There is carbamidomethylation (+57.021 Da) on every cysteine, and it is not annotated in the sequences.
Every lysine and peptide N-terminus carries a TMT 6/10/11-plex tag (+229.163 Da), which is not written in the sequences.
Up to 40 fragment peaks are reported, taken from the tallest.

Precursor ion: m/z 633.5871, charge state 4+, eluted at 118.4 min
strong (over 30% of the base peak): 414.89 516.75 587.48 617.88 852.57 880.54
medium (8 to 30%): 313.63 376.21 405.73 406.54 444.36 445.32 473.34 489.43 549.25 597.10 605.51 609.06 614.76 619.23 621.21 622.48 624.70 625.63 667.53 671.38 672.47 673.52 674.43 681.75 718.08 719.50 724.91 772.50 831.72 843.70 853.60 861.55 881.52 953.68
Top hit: VDINTPDVDVHGPDW(ox)HLK
Assignment confidence: likely, 75%
Alternative assignments: VDINTPDVDVHGPDWH(ox)LK (long shot, 5%); something else (long shot, 20%)
Taxon: Homo sapiens
Precursor neutral mass: 2530.319 Da
Fragment annotation, taking the likeliest candidate: 852.57 b14(2+), 880.54 y13(2+), 587.48 y13(3+), 414.89 y4(2+), 617.88 y8(2+), 516.75 y11(3+), 489.43 y2, 671.38 b4, 772.50 b5, 621.21 y14(3+), 376.21 y1, 724.91 y10(2+), 718.08 b11(2+), 444.36 b2, 953.68 b15(2+), 672.47 b4 13C, 667.53 y9(2+)

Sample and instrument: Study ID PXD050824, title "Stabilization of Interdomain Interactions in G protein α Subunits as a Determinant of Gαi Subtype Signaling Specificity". Sample from Homo sapiens. Peptides were produced with trypsin as the protease. How were the spectra acquired? On Orbitrap Fusion, using CID. Fragment masses are of low resolution, good to about 0.5 m/z.